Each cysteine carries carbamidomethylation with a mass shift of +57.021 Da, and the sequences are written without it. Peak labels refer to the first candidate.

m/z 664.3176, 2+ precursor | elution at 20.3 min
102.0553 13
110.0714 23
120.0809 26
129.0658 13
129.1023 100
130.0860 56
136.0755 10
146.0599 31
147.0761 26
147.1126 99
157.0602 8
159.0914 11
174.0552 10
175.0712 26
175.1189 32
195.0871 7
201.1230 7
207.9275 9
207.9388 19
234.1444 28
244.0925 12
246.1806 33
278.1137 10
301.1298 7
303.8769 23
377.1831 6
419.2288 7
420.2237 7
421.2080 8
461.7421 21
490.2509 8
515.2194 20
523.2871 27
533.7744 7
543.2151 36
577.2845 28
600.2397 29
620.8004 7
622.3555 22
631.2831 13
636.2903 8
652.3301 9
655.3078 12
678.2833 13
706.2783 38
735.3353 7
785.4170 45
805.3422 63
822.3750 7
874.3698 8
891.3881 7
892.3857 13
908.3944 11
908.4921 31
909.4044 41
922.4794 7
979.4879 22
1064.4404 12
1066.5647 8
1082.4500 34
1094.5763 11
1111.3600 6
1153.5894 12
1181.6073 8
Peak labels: 147.1126 is y1+ +K, 246.1806 is y2+ +V, 523.2871 is y4+ +SW[+3.9949], 622.3555 is y5+ +V, 785.4170 is y6+ +Y, 922.4794 is y7+ +H, 461.7421 is y7++, 490.2509 is y8++ +G, 533.7744 is y9++ +S, 577.2845 is y10++ +S, 620.8004 is y11++ +S, 175.0712 is b2+ +SS, 543.2151 is b6+, 706.2783 is b7+ +Y, 805.3422 is b8+ +V, 892.3857 is b9+ +S, 1082.4500 is b10+ +W[+3.9949], 129.1023 is y1-H2O+, 130.0860 is y1-NH3+, 419.2288 is y3-NH3+, 157.0602 is b2-H2O+, 244.0925 is b3-H2O+, 874.3698 is b9-H2O+, 1064.4404 is b10-H2O+, 147.0761 is a2+, 515.2194 is a6+, 678.2833 is a7+, 655.3078 is prec-H2O++, 195.0871 is int GH, 278.1137 is int SW[+3.9949], 301.1298 is int HY, 377.1831 is int VSW[+3.9949], 110.0714 is imm. H, 136.0755 is imm. Y, 159.0914 is imm. W
Top candidate: SSSSGHYVSW[+3.9949]VK, 0.90
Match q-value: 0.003
Protein's organism: Homo sapiens
Measured neutral mass: 1326.621 Da

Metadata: The sample was sourced from Homo sapiens. Recorded for this sample: material: right atrium biopsy; clinical group: mitral valve regurgitation; fraction: 6. Protein digestion was performed with trypsin. These are HCD spectra acquired on Q Exactive.